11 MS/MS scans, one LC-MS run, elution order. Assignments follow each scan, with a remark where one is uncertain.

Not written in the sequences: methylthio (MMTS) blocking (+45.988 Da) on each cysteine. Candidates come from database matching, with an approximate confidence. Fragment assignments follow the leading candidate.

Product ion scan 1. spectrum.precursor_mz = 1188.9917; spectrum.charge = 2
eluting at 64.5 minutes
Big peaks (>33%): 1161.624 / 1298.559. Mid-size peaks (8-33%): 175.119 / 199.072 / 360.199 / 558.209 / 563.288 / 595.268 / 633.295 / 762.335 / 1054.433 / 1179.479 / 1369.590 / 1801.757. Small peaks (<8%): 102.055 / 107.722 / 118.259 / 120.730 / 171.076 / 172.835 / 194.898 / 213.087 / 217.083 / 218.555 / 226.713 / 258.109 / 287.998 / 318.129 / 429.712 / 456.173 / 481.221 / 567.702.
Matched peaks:
| m/z | ion |
|---|---|
| 175.119 | y1+ +R |
| 360.199 | y3+ +GQ |
| 633.295 | y6+ +GSE |
| 762.335 | y7+ +E |
| 1054.433 | y9+ +YE |
| 1298.559 | y11+ +PF |
| 1369.590 | y12+ +A |
| 1801.757 | y16+ |
| 258.109 | b2+ +QE |
| 456.173 | b4-H2O+ |
| 558.209 | b5-NH3+ |
| 1179.479 | precursor-H2O++ |
| 199.072 | internal ES-H2O |
| 217.083 | internal ES |
| 318.129 | internal SET |
| 102.055 | immonium E |
ID: QESETSTDEAPFYEEGSEGQR with an M+1 precursor
Conf.: 90%

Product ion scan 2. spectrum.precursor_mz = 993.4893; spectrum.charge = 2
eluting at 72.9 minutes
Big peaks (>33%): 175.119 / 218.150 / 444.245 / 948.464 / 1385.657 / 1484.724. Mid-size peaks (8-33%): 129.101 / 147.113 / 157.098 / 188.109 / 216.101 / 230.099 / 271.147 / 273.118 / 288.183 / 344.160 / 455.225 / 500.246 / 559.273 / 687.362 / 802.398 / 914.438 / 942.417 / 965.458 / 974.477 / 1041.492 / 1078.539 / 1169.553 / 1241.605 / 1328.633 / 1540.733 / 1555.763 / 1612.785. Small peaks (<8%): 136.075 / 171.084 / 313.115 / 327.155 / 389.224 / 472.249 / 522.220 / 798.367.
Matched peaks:
| m/z | ion |
|---|---|
| 147.113 | y1+ +K |
| 218.150 | y2+ +A |
| 444.245 | y4+ +PE |
| 559.273 | y5+ +D |
| 687.362 | y6+ +K |
| 802.398 | y7+ +D |
| 965.458 | y8+ +Y |
| 1078.539 | y9+ +I |
| 1241.605 | y10+ +Y |
| 1328.633 | y11+ +S |
| 1385.657 | y12+ +G |
| 1484.724 | y13+ +V |
| 1555.763 | y14+ +A |
| 1612.785 | y15+ +G |
| 914.438 | y17++ +NT |
| 157.098 | b2+ +GV |
| 500.246 | b6+ |
| 1540.733 | b15+ |
| 129.101 | a2+ |
| 472.249 | a6+ |
| 273.118 | internal NTG |
| 522.220 | internal YDKD |
| 136.075 | immonium Y |
ID: GVNTGAVGSYIYDKDPEAK with an M+2 precursor
Conf.: 99%

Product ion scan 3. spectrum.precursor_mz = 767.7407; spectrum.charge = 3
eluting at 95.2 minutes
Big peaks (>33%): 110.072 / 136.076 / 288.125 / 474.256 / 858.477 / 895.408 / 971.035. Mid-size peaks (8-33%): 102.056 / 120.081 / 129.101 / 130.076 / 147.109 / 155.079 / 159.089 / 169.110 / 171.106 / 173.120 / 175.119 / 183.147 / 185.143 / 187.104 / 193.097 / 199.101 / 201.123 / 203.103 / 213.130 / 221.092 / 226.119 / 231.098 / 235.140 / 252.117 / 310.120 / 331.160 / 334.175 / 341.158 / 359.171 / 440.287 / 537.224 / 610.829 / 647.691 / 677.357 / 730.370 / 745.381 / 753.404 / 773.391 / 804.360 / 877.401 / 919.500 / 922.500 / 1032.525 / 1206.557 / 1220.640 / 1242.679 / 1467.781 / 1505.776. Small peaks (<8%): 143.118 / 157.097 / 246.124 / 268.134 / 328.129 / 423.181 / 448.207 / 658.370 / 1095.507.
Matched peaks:
| m/z | ion |
|---|---|
| 474.256 | y4+ |
| 658.370 | y6+ +AL |
| 753.404 | y14++ |
| 858.477 | y16++ +PI |
| 922.500 | y18++ +GA |
| 971.035 | y19++ +P |
| 231.098 | b2+ +TE |
| 288.125 | b3+ +G |
| 129.101 | y1-H2O+ |
| 203.103 | a2+ |
| 226.119 | internal GAP |
| 102.056 | immonium E |
| 110.072 | immonium H |
ID: TEGAPGAPIGNAIQHVQALPTEK with an M+2 precursor
Conf.: 90%

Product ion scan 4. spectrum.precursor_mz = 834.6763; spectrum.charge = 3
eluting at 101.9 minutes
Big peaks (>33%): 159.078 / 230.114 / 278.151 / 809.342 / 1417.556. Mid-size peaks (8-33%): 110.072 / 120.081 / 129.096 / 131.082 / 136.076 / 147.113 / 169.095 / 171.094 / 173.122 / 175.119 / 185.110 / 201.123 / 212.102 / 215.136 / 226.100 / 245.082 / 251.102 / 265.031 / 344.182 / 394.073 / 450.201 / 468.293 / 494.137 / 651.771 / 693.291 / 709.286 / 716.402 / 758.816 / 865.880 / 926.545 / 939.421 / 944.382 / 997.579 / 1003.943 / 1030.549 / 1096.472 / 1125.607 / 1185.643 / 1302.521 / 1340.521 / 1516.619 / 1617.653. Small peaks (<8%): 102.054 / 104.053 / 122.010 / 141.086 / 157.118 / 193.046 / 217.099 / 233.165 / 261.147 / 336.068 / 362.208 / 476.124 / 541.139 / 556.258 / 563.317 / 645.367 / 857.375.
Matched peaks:
| m/z | ion |
|---|---|
| 147.113 | y1+ +K |
| 278.151 | y2+ +M |
| 450.201 | y4+ +GD |
| 693.291 | y6+ +QD |
| 944.382 | y8+ +NH |
| 1302.521 | y11+ +ETQ |
| 651.771 | y11++ |
| 1417.556 | y12+ +D |
| 709.286 | y12++ |
| 1516.619 | y13+ +V |
| 758.816 | y13++ |
| 1617.653 | y14+ +T |
| 809.342 | y14++ |
| 865.880 | y15++ +L |
| 939.421 | y16++ +F |
| 1003.943 | y17++ +E |
| 159.078 | b2+ +TG |
| 230.114 | b3+ +A |
| 494.137 | b5+ +CD |
| 857.375 | y15-NH3++ |
| 212.102 | b3-H2O+ |
| 476.124 | b5-H2O+ |
| 131.082 | a2+ |
| 201.123 | internal TV |
| 265.031 | internal CD |
| 336.068 | internal ACD |
| 362.208 | internal FLT |
| 394.073 | internal CDE |
| 541.139 | internal CDEF |
| 102.054 | immonium E |
| 104.053 | immonium M |
| 110.072 | immonium H |
| 120.081 | immonium F |
ID: TGACDEFLTVDETQNHQDGDMK with an M+2 precursor
Conf.: 99%

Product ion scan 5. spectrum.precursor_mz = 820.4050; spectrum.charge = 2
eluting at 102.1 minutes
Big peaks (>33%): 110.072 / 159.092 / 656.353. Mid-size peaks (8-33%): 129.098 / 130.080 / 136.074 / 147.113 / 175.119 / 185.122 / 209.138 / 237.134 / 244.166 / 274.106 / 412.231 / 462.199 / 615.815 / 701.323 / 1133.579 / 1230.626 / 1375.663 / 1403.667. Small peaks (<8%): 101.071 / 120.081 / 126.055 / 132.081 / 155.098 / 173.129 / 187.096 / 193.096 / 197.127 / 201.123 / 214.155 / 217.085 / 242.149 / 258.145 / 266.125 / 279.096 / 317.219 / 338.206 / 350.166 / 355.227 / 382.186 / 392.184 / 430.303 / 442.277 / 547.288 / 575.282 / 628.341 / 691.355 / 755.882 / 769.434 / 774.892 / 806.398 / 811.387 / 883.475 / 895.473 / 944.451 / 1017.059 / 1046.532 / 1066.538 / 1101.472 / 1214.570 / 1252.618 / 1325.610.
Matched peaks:
| m/z | ion |
|---|---|
| 147.113 | y1+ +K |
| 412.231 | y3+ +HQ |
| 656.353 | y5+ +PF |
| 769.434 | y6+ +I |
| 883.475 | y7+ +N |
| 1046.532 | y8+ +Y |
| 1133.579 | y9+ +S |
| 1230.626 | y10+ +P |
| 615.815 | y10++ |
| 258.145 | y2-NH3+ |
| 193.096 | a2+ |
| 266.125 | internal HQ |
| 382.186 | internal PFH |
| 462.199 | internal PSYN |
| 575.282 | internal PSYNI |
| 101.071 | immonium Q |
| 110.072 | immonium H |
| 120.081 | immonium F |
| 136.074 | immonium Y |
| 159.092 | immonium W |
ID: GYWPSYNIPFHQK with an M+3 precursor
Conf.: 99%

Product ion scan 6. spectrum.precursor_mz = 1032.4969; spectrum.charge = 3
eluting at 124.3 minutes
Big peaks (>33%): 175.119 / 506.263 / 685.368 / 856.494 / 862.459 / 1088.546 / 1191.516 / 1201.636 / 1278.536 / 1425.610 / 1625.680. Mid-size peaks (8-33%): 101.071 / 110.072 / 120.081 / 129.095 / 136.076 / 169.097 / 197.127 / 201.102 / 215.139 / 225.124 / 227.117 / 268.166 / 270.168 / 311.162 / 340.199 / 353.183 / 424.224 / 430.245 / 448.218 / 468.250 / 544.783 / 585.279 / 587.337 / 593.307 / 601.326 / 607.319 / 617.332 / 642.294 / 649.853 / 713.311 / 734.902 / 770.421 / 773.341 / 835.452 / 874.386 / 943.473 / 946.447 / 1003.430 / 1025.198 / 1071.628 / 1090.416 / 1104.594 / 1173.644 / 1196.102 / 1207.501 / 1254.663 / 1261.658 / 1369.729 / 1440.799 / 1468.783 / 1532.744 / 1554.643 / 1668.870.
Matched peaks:
| m/z | ion |
|---|---|
| 175.119 | y1+ +R |
| 448.218 | y4+ +SAD |
| 585.279 | y5+ +H |
| 642.294 | y6+ +G |
| 773.341 | y7+ +M |
| 874.386 | y8+ +T |
| 1003.430 | y9+ +E |
| 1191.516 | y11+ +TS |
| 1278.536 | y12+ +S |
| 1425.610 | y13+ +F |
| 713.311 | y13++ |
| 1554.643 | y14+ +E |
| 1625.680 | y15+ +A |
| 862.459 | b7+ |
| 1088.546 | b9+ +PE |
| 544.783 | b9++ |
| 1201.636 | b10+ +L |
| 601.326 | b10++ |
| 649.853 | b11++ +P |
| 1369.729 | b12+ +A |
| 685.368 | b12++ |
| 1468.783 | b13+ +V |
| 734.902 | b13++ |
| 770.421 | b14++ +A |
| 1668.870 | b15+ +E |
| 943.473 | b17-NH3++ |
| 1173.644 | a10+ |
| 1440.799 | a13+ |
| 169.097 | internal AP |
| 268.166 | internal PAV |
| 468.250 | internal PAVAE |
| 110.072 | immonium H |
| 120.081 | immonium F |
| 136.076 | immonium Y |
ID: IRPNYFAPELPAVAEFSTSETMGHSADR with an M+2 precursor
Conf.: 99%

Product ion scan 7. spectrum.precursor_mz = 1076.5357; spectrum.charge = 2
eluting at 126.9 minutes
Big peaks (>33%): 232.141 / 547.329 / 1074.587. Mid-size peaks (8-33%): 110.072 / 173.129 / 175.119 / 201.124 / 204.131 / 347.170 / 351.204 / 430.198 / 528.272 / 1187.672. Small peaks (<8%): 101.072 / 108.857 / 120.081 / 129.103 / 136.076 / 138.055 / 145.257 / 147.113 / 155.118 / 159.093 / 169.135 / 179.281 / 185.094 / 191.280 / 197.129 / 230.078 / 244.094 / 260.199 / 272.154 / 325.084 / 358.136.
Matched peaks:
| m/z | ion |
|---|---|
| 147.113 | y1+ +K |
| 351.204 | y3+ +FG |
| 547.329 | y5+ +PV |
| 1074.587 | y10+ |
| 1187.672 | y11+ +L |
| 201.124 | b2+ +SI |
| 430.198 | b4+ +ND |
| 129.103 | y1-H2O+ |
| 173.129 | a2+ |
| 169.135 | internal PV-CO |
| 185.094 | internal PS |
| 197.129 | internal PV |
| 230.078 | internal ND |
| 244.094 | internal DQ |
| 358.136 | internal NDQ |
| 528.272 | internal PSTLE |
| 101.072 | immonium Q |
| 120.081 | immonium F |
| 136.076 | immonium Y |
ID: SINDQENYLPSTLEPVFGK with an M+1 precursor
Conf.: 90%

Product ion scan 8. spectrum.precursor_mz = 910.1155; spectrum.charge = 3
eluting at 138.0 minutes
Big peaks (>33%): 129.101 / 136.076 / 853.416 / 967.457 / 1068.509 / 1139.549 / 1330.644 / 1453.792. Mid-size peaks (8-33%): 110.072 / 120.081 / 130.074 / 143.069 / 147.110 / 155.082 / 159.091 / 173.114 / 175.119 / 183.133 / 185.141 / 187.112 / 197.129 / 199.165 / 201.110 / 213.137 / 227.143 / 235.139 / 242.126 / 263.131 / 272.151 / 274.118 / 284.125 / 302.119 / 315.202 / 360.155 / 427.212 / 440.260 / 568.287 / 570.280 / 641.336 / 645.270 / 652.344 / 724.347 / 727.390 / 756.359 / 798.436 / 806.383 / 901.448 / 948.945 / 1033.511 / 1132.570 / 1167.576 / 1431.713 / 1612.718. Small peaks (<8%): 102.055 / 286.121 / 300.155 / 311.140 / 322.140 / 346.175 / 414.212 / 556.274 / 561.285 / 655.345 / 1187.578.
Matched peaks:
| m/z | ion |
|---|---|
| 175.119 | y1+ +R |
| 440.260 | y4+ +PAP |
| 641.336 | y6+ +NS |
| 756.359 | y7+ +D |
| 853.416 | y8+ +P |
| 427.212 | y8++ |
| 967.457 | y9+ +N |
| 1068.509 | y10+ +T |
| 1167.576 | y11+ +V |
| 1330.644 | y12+ +Y |
| 311.140 | b2+ +YF |
| 724.347 | b6+ |
| 286.121 | internal PGM |
| 360.155 | internal PFD |
| 645.270 | internal PGMPFD |
| 120.081 | immonium F |
| 136.076 | immonium Y |
ID: YFKPGMPFDLTVYVTNPDNSPAPR with an M+2 precursor
Conf.: 90%

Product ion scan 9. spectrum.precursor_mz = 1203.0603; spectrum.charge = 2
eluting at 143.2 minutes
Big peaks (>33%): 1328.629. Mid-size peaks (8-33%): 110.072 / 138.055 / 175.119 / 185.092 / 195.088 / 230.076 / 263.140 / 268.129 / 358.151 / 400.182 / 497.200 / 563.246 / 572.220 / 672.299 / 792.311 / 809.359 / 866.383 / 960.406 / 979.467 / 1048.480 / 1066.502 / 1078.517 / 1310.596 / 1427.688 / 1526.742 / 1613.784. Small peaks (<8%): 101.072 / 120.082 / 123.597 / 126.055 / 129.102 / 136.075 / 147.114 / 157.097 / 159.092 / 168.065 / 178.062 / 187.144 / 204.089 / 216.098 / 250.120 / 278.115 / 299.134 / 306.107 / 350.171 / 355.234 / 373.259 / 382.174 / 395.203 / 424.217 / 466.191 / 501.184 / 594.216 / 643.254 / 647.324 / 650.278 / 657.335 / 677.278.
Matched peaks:
| m/z | ion |
|---|---|
| 263.140 | y2+ +PF |
| 350.171 | y3+ +S |
| 657.335 | y6+ +HGI |
| 1328.629 | y12+ |
| 1427.688 | y13+ +V |
| 1526.742 | y14+ +V |
| 1613.784 | y15+ +S |
| 230.076 | b2+ +DN |
| 792.311 | b7+ |
| 1310.596 | y12-H2O+ |
| 497.200 | b5-H2O+ |
| 960.406 | b9-H2O+ |
| 299.134 | a3+ |
| 157.097 | internal PS-CO |
| 185.092 | internal PS |
| 195.088 | internal HG |
| 216.098 | internal TN |
| 250.120 | internal NY-CO |
| 278.115 | internal NY |
| 395.203 | internal HGIS |
| 400.182 | internal NPST |
| 466.191 | internal STNY |
| 563.246 | internal PSTNY |
| 650.278 | internal PSTNYS |
| 672.299 | internal PSQLMD |
| 101.072 | immonium Q |
| 110.072 | immonium H |
| 120.082 | immonium F |
| 136.075 | immonium Y |
ID: DNPSTNYSVVPSQLMDHGISPF
Conf.: 90%

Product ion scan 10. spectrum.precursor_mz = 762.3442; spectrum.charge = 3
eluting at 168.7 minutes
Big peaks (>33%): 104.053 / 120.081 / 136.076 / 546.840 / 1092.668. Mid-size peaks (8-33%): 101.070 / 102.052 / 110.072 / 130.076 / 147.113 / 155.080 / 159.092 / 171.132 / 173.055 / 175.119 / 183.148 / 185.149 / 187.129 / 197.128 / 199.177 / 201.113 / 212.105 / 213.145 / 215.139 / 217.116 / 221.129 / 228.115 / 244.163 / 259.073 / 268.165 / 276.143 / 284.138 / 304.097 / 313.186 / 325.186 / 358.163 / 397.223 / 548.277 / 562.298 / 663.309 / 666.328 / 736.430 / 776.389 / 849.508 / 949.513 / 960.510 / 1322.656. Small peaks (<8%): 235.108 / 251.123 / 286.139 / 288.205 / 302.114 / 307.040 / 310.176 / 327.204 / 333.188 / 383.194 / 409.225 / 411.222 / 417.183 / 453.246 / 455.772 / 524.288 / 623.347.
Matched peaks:
| m/z | ion |
|---|---|
| 147.113 | y1+ +K |
| 310.176 | y2+ +Y |
| 411.222 | y3+ +T |
| 548.277 | y4+ +H |
| 663.309 | y5+ +D |
| 776.389 | y6+ +L |
| 960.510 | y8+ +AI |
| 1322.656 | y11+ +SFQ |
| 173.055 | b2+ +N[+0.9840]G |
| 304.097 | b3+ +M |
| 417.183 | b4+ +I |
| 313.186 | internal QAI |
| 358.163 | internal IED |
| 101.070 | immonium Q |
| 104.053 | immonium M |
| 110.072 | immonium H |
| 120.081 | immonium F |
| 136.076 | immonium Y |
| 159.092 | immonium W |
ID: N[+0.9840]GMIEDWDSFQAILDHTYK with an M+1 precursor
Conf.: 90%

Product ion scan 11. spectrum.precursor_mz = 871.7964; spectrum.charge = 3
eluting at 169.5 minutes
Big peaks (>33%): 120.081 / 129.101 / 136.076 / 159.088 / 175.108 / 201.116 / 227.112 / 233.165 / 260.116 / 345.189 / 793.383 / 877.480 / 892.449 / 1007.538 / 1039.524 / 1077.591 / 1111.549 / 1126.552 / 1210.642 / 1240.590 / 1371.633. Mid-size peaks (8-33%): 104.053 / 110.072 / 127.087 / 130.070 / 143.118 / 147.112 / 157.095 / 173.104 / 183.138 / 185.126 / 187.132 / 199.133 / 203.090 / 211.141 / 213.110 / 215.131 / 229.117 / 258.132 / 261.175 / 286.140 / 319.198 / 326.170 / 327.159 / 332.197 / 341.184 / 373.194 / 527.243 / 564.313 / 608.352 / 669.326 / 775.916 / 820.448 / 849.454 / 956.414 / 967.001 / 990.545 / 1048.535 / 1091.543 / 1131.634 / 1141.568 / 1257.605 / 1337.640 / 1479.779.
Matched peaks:
| m/z | ion |
|---|---|
| 147.112 | y1+ +K |
| 319.198 | y3+ +TA |
| 820.448 | y7+ |
| 877.480 | y8+ +G |
| 990.545 | y9+ +L |
| 1077.591 | y10+ +S |
| 286.140 | b3+ +N[+0.9840]GI |
| 1111.549 | b10+ |
| 1337.640 | b12+ +PE |
| 669.326 | b12++ |
| 129.101 | y1-H2O+ |
| 326.170 | internal PEV |
| 110.072 | immonium H |
| 120.081 | immonium F |
ID: N[+0.9840]GIFSINHNLPEVVSLGTWTITAK with an M+1 precursor
Conf.: 80%

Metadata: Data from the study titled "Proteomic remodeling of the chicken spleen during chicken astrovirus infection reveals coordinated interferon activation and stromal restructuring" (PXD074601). The sample was sourced from Gallus gallus. The sample: strain: specific-pathogen-free White Leghorn; material: spleen; time: 4 days post-infection. Proteins were proteolysed with trypsin. The mass spectrometer used for acquisition was Q Exactive.